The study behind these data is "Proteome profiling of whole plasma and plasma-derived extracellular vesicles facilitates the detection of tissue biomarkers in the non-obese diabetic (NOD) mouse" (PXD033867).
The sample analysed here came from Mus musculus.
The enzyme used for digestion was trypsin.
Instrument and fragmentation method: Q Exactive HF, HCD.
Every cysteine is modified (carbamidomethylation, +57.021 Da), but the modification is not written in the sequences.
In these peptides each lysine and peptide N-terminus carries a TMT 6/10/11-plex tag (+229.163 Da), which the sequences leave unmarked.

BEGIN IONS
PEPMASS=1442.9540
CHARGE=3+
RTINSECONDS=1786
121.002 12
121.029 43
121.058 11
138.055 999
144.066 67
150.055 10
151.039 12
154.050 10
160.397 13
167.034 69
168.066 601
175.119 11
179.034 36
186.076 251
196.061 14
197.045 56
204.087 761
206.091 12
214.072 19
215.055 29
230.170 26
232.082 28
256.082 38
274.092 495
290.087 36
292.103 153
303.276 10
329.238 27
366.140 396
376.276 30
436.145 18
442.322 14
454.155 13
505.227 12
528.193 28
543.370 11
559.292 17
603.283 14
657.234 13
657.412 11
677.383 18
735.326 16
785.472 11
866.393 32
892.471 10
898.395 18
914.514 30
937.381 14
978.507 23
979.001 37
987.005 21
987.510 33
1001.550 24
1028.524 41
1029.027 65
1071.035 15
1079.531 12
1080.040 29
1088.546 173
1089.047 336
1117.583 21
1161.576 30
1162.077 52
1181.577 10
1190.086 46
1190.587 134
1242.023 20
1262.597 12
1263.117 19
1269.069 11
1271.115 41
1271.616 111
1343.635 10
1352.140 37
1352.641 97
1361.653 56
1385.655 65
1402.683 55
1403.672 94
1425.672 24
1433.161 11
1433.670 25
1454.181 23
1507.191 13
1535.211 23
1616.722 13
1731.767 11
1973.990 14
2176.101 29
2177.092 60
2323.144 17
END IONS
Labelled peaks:
* 175.119 = y1 +R
* 329.238 = b1 +V
* 442.322 = b2 +L
* 543.370 = b3 +T
* 657.412 = b4 +N
* 785.472 = b5 +Q
* 914.514 = b6 +E
* 1001.550 = b7 +S
* 138.055 = HexNAc fragment oxonium
* 144.066 = HexNAc fragment oxonium
* 168.066 = HexNAc-2H2O oxonium
* 186.076 = HexNAc-H2O oxonium
* 204.087 = HexNAc oxonium
* 366.140 = HexHexNAc oxonium
* 528.193 = Hex2HexNAc oxonium
* 987.005 = Y0++
* 1088.546 = Y1++
* 1190.086 = Y2++
* 1271.115 = Y3++
* 1352.140 = Y4++
* 1433.161 = Y5++
* 2176.101 = Y1
* 230.170 = tag ion
* 987.510 = Y0++ M+1
* 1089.047 = Y1++ M+1
* 1271.616 = Y3++ M+1
* 1352.641 = Y4++ M+1
* 1433.670 = Y5++ M+1
* 2177.092 = Y1 M+1
Putative peptide: VLTNQESPYQNHTGR, glycosylated (about 2353 Da of glycan, composition uncertain), taking the precursor as the M+1 isotope peak
Reliability: 90%
Other candidates: none in contention
Measured neutral mass: 4325.840 Da